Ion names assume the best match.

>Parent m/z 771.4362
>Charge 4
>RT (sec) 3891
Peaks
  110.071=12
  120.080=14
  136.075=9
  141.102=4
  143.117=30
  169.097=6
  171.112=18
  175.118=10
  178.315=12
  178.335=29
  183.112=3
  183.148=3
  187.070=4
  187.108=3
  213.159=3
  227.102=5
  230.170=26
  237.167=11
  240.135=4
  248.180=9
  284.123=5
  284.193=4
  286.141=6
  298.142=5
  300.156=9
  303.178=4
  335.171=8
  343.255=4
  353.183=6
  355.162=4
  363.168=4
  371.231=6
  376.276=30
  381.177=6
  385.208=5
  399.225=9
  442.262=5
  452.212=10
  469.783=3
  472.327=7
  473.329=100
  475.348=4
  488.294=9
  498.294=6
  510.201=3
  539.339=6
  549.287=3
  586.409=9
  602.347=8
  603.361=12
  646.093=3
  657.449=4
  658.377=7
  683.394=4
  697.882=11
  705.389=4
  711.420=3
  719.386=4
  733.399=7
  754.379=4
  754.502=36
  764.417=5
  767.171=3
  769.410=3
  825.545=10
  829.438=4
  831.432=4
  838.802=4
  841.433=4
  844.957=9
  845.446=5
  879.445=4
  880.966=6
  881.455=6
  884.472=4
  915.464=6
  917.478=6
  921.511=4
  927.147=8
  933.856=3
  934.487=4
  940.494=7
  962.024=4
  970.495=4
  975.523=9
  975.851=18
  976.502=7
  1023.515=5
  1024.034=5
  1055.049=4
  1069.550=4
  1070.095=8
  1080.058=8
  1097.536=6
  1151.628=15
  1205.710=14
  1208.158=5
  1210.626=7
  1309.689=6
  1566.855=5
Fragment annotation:
376.276,y1
473.329,y2
237.167,y2^2
586.409,y3
657.449,y4
754.502,y5
825.545,y6
1205.710,y10
603.361,y10^2
1070.095,y19^2
1151.628,y20^2
1208.158,y21^2
838.802,y22^3
933.856,y25^3
171.112,b2
284.193,b3
658.377,b13^2
697.882,b14-H2O^2
143.117,a2
767.171,parent-NH3^4
141.102,internal AP-CO
169.097,internal AP
187.070,internal GE
213.159,internal VL
227.102,internal PE
240.135,internal APA
284.123,internal GPE
286.141,internal GEV
300.156,internal LGE
355.162,internal GPEA
381.177,internal PGPE
385.208,internal GEVV
399.225,internal VLGE
452.212,internal PGPEA
110.071,immonium H
136.075,immonium Y
230.170,intact tag
Peptide matches:
1. AVLGEVVLYSGARPLSHQPGPEAPALPK[TMT6plex], 0.99
Molecular formula: C138[13C]4H229N36[15N]O39 | Bonds covered: 14 of 27 | Source protein: Valine--tRNA ligase (VARS1, P26640) | Taxon: Homo sapiens | Neutral mass: 3081.716 Da | Order not fixed by the main ion series: A1-V2, G4-V6, S10-R13, P14-Q18, P19-E22

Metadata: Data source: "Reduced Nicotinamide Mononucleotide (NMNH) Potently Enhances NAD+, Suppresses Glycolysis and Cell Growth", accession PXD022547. Species sampled: Homo sapiens. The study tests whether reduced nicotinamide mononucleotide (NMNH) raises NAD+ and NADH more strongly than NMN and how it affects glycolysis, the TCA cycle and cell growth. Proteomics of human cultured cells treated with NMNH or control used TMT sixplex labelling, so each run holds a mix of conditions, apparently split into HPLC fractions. Conditions of this sample: material: cultured cells. The peptides come from proteins digested with trypsin. MS/MS on Orbitrap Fusion Lumos, fragmentation by HCD.